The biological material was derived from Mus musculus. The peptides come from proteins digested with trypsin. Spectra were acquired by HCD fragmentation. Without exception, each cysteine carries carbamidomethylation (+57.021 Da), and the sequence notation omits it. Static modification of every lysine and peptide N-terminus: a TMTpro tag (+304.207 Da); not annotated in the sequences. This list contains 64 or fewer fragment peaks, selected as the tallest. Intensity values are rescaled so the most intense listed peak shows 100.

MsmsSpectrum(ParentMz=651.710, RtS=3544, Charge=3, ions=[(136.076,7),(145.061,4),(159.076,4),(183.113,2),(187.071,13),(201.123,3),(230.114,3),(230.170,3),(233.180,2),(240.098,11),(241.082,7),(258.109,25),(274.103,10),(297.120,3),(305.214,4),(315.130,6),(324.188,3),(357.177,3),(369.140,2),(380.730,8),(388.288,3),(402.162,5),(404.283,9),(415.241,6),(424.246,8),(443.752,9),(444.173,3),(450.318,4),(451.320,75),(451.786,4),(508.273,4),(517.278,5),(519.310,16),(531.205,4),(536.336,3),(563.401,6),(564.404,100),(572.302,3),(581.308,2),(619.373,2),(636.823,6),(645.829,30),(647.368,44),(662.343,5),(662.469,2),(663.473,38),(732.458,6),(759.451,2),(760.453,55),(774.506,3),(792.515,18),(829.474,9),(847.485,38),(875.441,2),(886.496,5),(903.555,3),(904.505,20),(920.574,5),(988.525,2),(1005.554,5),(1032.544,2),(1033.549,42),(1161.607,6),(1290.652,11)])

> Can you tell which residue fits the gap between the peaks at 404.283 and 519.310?
Taking the difference yields 115.027, in agreement with aspartate (D), residue mass 115.027.

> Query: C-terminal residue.
The residue is lysine (K).

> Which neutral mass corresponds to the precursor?
First m/z − 1.00728, then × 3: 1952.108 Da.

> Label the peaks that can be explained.
internal-SG (145.061), internal-GE-CO (159.076), internal-LS-H2O (183.113), internal-GE (187.071), internal-LS (201.123), internal-EQ-CO (230.114), internal-EQ-H2O (240.098), internal-EQ (258.109), internal-SGE (274.103), internal-GEQ-H2O (297.120), cleaved tag (305.214), internal-GEQ (315.130), internal-DQL (357.177), internal-SGEQ (402.162), b1+ (404.283), internal-GEQE (444.173), y1+ (451.320), y5-H2O++ (451.786), b2+ (519.310), y2+ (564.404), a3+ (619.373), b3+ (647.368), y3+ (663.473), a4+ (732.458), b4+ (760.453), y4-H2O+ (774.506), y4+ (792.515), b5-H2O+ (829.474), b5+ (847.485), b6-H2O+ (886.496), y5-NH3+ (903.555), b6+ (904.505), y5+ (920.574), a7+ (1005.554), b7+ (1033.549), b8+ (1161.607), b9+ (1290.652)

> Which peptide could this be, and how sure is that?
VDQLSGEQEVLK
Confidence in the match: 99%
Alternatives: n/a